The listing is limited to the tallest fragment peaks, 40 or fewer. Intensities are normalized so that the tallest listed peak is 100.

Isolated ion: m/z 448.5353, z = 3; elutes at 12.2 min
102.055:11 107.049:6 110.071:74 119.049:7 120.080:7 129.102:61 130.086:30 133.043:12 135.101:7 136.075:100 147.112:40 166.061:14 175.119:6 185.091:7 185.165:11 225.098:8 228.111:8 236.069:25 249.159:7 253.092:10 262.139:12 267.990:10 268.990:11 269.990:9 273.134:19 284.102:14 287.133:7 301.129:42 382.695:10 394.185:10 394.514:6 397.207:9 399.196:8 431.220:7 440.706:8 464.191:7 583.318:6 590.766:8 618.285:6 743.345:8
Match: YHYHC(+57.02)ALHDK
Reliability: 0.99
PTMs: carbamidomethylation on C5
Monoisotopic mass: 1342.5877 Da
Mass error: -2.7 ppm
Source protein: PHD finger protein 6 (PHF6, Q8IWS0)
Location: 103-112
Organism: Homo sapiens
Order not fixed by the main ion series: A6-L7
Peak identities: imm. H at 110.071, y1-H2O at 129.102, y1-NH3 at 130.086, imm. C(cam) at 133.043, imm. Y at 136.075, y1 at 147.112, int HD-CO at 225.098, int HD at 253.092, y2 at 262.139, a2 at 273.134, b2 at 301.129, y3 at 399.196, y7++ at 440.706, b3 at 464.191, y5 at 583.318, y9++ at 590.766, y6 at 743.345

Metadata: Sample source (organism): Homo sapiens. Sample conditions: strain: K562; treatment: none (nuclear proteome); extract: nuclear extract, FASP digest; method: label-free, SAX fractionation; fraction: SAX pH 8. Frag. method: HCD.